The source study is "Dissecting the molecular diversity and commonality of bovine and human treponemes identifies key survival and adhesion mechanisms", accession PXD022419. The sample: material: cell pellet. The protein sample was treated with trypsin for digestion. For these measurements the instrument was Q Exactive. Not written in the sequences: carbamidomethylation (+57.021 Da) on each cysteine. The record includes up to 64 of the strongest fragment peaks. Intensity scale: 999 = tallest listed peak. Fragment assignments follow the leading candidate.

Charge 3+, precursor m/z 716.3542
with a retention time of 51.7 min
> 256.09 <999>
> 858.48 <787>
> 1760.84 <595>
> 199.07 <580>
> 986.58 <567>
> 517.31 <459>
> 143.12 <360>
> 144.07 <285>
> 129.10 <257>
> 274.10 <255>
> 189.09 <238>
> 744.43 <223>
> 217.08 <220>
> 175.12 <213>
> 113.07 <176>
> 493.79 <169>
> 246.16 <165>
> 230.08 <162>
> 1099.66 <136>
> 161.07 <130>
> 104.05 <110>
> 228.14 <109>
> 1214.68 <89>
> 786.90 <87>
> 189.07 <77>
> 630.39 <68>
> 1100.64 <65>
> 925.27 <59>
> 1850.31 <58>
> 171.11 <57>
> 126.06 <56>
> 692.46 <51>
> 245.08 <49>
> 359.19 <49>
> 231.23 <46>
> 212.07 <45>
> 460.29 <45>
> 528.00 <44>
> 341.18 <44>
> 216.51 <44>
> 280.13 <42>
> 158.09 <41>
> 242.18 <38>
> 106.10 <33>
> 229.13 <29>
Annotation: 256.09 (b3-H2O+) | 858.48 (y8+) | 1760.84 (y16+) | 199.07 (b2-H2O+) | 986.58 (y9+) | 517.31 (y5+) | 143.12 (int(GI-CO)) | 274.10 (b3+) | 189.09 (a2+) | 744.43 (y7+) | 217.08 (b2+) | 175.12 (y1+) | 493.79 (y9++) | 246.16 (y2+) | 230.08 (int(ND)) | 1099.66 (y10+) | 161.07 (int(GM-CO)) | 104.05 (imm M) | 228.14 (int(NL)) | 1214.68 (y11+) | 786.90 (y14++) | 189.07 (int(GM)) | 630.39 (y6+) | 171.11 (int(GI)) | 245.08 (int(DE)) | 460.29 (y4+) | 158.09 (y1-NH3+) | 242.18 (int(IK)) | 229.13 (y2-NH3+)
Best hit: DTGIGMNDEDIKNNLGTIAR [almost certain]
PTMs: none; Monoisotopic mass: 2146.0324 Da; Precursor error: +3.9 ppm; Intensity explained: 84%; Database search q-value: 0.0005; Observed mass: 2146.041 Da